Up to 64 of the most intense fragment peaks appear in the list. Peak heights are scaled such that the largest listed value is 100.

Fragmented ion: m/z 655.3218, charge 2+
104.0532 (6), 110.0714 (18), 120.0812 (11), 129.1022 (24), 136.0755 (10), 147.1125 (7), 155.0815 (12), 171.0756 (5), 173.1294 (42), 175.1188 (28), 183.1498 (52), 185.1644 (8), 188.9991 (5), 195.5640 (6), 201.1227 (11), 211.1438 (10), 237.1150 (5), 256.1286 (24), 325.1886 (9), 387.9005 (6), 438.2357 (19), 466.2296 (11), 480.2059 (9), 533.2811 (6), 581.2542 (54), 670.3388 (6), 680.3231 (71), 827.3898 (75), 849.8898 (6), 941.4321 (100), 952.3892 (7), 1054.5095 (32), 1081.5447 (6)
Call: TGPLNFVTC(pam)MR
Reliability: 75%
Precursor neutral mass: 1308.629 Da
Interpreted peaks: {"immonium M": 104.0532, "immonium F": 120.0812, "internal-GP": 155.0815, "internal-VT-CO": 173.1294, "y1": 175.1188, "internal-PL-CO": 183.1498, "internal-VT": 201.1227, "internal-PL": 211.1438, "b3": 256.1286, "internal-PLN": 325.1886, "b5-NH3": 466.2296, "y3": 480.2059, "y4": 581.2542, "y5": 680.3231, "y6": 827.3898, "y7": 941.4321, "y8": 1054.5095}

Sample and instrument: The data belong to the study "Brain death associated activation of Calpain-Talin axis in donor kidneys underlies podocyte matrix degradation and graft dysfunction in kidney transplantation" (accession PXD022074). The sample derives from Homo sapiens. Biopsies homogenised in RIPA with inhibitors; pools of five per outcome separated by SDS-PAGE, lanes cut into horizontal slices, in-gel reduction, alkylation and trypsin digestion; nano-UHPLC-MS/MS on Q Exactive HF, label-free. Conditions of this sample: run type: fraction series; material: kidney cortex biopsy, pooled; fraction: gel slice 16. The digest was prepared with trypsin. The measurements were made on Q Exactive HF.